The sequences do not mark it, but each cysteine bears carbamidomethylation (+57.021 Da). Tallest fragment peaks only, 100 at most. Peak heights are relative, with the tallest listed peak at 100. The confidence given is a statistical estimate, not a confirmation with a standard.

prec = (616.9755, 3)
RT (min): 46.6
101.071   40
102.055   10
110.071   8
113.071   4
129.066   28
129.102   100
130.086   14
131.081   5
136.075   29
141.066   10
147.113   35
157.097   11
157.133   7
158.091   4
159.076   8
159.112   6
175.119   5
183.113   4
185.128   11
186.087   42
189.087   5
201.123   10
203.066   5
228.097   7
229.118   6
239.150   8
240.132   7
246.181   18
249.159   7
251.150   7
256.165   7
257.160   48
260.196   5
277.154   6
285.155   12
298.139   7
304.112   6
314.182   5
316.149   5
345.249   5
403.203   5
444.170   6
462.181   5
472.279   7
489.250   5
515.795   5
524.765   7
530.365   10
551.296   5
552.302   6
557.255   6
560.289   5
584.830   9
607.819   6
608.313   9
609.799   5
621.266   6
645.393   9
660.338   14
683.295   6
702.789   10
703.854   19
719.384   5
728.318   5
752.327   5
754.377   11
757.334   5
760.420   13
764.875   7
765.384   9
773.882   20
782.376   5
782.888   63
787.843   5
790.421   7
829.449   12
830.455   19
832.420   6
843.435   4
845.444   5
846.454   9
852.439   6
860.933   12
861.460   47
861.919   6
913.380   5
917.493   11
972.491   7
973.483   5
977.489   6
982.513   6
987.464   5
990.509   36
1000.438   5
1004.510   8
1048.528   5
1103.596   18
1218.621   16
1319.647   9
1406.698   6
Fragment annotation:
* 101.071 = a2+
* 102.055 = imm. E
* 129.066 = b2+
* 129.102 = y1-H2O+
* 130.086 = y1-NH3+
* 131.081 = int(GT-CO)
* 141.066 = int(GT-H2O)
* 147.113 = y1+
* 157.097 = int(GV)
* 158.091 = a3+
* 159.076 = int(GT)
* 186.087 = b3+
* 189.087 = int(TS)
* 201.123 = int(DL-CO)
* 229.118 = int(DL)
* 246.181 = y2+
* 257.160 = a4+
* 285.155 = b4+
* 304.112 = int(STD)
* 345.249 = y3+
* 530.365 = y5+
* 552.302 = y10++
* 645.393 = y6+
* 660.338 = y12++
* 703.854 = y13++
* 728.318 = b9-H2O+
* 754.377 = y14++
* 760.420 = y7+
* 773.882 = y15-H2O++
* 782.888 = y15++
* 832.420 = y16++
* 860.933 = y17++
* 861.460 = y8+
* 972.491 = y9-H2O+
* 973.483 = y9-NH3+
* 990.509 = y9+
* 1103.596 = y10+
* 1218.621 = y11+
* 1406.698 = y13+
First choice: GAGVGTSTDLETDDGKVVK, probability 99%
Modifications: none | Molecular formula: C76H129N21O32 | Precursor error: -3.6 ppm | Matched intensity: 63% | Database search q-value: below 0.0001 | Source protein: BACON domain-containing protein (DWX27_11310, A0AAQ0LSH2) | Protein's organism: Bacteroides intestinalis | Measured neutral mass: 1847.905 Da | Order not fixed by the main ion series: G1-A2, G15-K16

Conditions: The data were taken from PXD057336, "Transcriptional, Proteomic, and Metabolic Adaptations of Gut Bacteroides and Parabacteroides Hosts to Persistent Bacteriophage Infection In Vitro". Enzymatic digestion was performed using trypsin. Setup: Orbitrap Exploris 480, HCD.